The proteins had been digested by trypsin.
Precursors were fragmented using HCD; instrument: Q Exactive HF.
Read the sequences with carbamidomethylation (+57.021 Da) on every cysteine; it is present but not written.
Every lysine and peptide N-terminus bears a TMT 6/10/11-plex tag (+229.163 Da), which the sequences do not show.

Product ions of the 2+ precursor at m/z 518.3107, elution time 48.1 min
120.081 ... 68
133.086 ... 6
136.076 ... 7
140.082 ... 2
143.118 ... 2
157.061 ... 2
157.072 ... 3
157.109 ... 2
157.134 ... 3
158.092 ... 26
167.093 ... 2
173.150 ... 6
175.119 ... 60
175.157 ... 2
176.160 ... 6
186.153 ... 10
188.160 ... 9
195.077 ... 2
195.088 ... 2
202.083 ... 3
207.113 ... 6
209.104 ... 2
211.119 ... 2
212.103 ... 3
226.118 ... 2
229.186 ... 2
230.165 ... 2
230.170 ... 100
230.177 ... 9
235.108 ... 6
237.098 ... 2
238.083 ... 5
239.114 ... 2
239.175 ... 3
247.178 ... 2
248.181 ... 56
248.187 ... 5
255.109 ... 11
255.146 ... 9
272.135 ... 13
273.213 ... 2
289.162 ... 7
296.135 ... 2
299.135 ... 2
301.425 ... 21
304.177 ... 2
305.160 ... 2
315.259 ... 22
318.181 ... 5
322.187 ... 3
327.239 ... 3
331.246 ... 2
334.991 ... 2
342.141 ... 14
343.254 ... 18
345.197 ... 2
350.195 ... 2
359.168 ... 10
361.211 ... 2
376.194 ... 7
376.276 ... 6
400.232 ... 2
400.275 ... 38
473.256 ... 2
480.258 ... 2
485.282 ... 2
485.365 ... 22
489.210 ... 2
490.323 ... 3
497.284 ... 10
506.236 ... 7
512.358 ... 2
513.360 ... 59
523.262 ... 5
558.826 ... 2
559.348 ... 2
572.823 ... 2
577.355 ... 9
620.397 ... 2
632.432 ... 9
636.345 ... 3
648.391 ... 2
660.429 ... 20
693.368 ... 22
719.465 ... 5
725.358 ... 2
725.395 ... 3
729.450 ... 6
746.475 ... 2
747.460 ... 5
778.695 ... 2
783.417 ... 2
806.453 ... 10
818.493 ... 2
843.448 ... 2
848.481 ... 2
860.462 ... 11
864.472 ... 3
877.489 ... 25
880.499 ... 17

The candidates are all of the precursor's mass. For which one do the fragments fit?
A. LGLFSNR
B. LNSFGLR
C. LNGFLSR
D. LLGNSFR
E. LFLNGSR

A, sequence LGLFSNR. Series b and y, matched ions: 11 for A, 3 for B, 3 for C, 6 for D and 4 for E.

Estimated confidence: 99%
Fragment annotation: y1 +R (175.12) | y2 +N (289.16) | y3 +S (376.19) | y4 +F (523.26) | y5 +L (636.35) | y6 +G (693.37) | b1 +L (343.25) | b2 +G (400.28) | b3 +L (513.36) | b4 +F (660.43) | b5 +S (747.46) | y1-H2O (157.11) | y1-NH3 (158.09) | y2-NH3 (272.14) | y3-NH3 (359.17) | y4-NH3 (506.24) | b5-H2O (729.45) | a1 (315.26) | a3 (485.37) | a4 (632.43) | a5 (719.47) | SN internal (202.08) | FS-CO internal (207.11) | FS internal (235.11) | GLF internal (318.18) | imm F (120.08) | intact tag (230.17)